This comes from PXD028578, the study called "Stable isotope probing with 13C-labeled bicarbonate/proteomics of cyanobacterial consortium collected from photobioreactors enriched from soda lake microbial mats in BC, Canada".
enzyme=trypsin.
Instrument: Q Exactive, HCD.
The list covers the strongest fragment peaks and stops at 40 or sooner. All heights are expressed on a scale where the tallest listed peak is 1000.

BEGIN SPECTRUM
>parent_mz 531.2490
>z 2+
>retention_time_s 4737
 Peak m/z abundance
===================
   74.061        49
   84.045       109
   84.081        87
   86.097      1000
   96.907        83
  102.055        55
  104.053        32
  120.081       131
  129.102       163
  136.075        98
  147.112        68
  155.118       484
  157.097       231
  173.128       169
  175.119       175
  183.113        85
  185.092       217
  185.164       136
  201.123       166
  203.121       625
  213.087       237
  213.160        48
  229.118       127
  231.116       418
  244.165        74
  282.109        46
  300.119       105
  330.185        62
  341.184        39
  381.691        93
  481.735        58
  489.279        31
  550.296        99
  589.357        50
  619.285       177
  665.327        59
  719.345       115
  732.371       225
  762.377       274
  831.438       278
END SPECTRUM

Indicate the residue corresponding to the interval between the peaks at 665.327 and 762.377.
The two peaks differ by 97.050; this matches proline (P), residue mass 97.053.

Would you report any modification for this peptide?
The answer is no.

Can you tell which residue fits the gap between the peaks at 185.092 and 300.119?
That is a gap of 115.027, so it matches aspartate (D) (residue mass 115.027).

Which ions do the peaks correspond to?
y1 +R (175.12); y4 +FVE (550.30); y5 +D (665.33); y6 +P (762.38); y6++ (381.69); b2 +SP (185.09); b3 +D (300.12); b3-H2O (282.11); a2 (157.10); imm E-H2O (84.05); imm E (102.06); imm F (120.08)

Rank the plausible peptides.
SPDPDFVER
Assignment confidence: 0.99
Lower-ranked matches: -
Probably mixed in: VMVIC[Carbamidomethyl]TNPK (2+, m/z 531.28): y1 (147.11); b2 (231.12); y2 (244.17); b3 (330.19); y5 (619.29); y6 (732.37); y7 (831.44)